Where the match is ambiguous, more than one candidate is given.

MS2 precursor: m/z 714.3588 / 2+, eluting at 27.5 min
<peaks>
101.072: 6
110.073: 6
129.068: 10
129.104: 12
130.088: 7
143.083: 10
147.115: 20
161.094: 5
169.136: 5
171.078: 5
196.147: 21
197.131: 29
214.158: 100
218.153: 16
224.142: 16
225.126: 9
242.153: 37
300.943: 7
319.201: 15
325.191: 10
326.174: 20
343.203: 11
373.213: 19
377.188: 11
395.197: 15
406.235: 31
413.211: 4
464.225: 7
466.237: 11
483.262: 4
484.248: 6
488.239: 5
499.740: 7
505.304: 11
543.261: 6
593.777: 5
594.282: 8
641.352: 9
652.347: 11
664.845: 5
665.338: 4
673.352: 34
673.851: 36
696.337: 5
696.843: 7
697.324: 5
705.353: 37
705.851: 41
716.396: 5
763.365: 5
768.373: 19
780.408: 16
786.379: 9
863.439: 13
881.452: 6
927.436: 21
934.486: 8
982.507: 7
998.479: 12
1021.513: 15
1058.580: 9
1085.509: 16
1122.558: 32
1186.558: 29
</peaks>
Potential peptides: {"QITSAM(ox)QM(ox)VSTAK": "very high, 99%"}
Elemental formula: C57H102N16O22S2 | Calculated mass: 1426.6796 Da | Precursor mass error: +16.4 ppm | Matched intensity: 66% | Cleavages seen: 11 of 12 | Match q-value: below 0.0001 | Observed mass: 1426.703 Da
Annotated peaks: 147.12 y1; 218.15 y2; 319.20 y3; 406.24 y4; 505.30 y5; 652.35 y6; 780.41 y7; 927.44 y8; 464.23 y8++; 998.48 y9; 499.74 y9++; 1085.51 y10; 543.26 y10++; 1186.56 y11; 593.78 y11++; 242.15 b2; 343.20 b3; 129.10 y1-H2O; 130.09 y1-NH3; 863.44 y8-CH4SO; 1021.51 y10-CH4SO; 1122.56 y11-CH4SO; 224.14 b2-H2O; 225.13 b2-NH3; 325.19 b3-H2O; 326.17 b3-NH3; 413.21 b4-NH3; 483.26 b5-H2O; 484.25 b5-NH3; 101.07 a1; 214.16 a2; 705.35 prec-H2O++; 705.85 prec-NH3++; 373.21 int ITSA

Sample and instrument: The sample: material: bacterial cells; medium: meat simulation medium; time: exponential growth phase. Digestion was done with trypsin. Spectra from Q Exactive HF-X, fragmentation method HCD.